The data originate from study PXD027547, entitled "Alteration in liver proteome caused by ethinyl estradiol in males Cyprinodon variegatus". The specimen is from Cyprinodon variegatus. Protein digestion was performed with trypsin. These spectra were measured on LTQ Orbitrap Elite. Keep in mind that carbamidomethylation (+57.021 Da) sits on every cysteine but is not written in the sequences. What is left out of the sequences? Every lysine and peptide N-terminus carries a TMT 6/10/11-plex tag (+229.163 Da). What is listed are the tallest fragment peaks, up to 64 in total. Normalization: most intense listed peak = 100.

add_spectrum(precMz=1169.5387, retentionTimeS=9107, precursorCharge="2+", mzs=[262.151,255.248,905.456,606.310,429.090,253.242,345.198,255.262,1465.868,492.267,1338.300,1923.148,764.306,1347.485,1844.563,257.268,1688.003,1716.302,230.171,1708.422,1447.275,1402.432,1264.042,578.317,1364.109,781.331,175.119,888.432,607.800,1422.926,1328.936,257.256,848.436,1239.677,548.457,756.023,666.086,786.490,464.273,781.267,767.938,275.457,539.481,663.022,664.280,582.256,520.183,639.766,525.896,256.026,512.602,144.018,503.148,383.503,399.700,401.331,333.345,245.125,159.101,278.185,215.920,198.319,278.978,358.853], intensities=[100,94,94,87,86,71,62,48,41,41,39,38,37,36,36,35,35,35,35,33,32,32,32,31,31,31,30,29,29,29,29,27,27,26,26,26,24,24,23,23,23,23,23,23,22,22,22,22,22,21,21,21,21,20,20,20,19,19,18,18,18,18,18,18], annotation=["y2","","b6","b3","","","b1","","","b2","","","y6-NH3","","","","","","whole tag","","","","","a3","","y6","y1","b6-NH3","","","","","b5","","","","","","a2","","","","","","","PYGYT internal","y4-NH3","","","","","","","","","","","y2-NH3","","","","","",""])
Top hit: DFNLEGAPYGYTPFCDSR - highly likely, 90%
Share of listed intensity explained: 32%
Bonds covered: 8 of 17
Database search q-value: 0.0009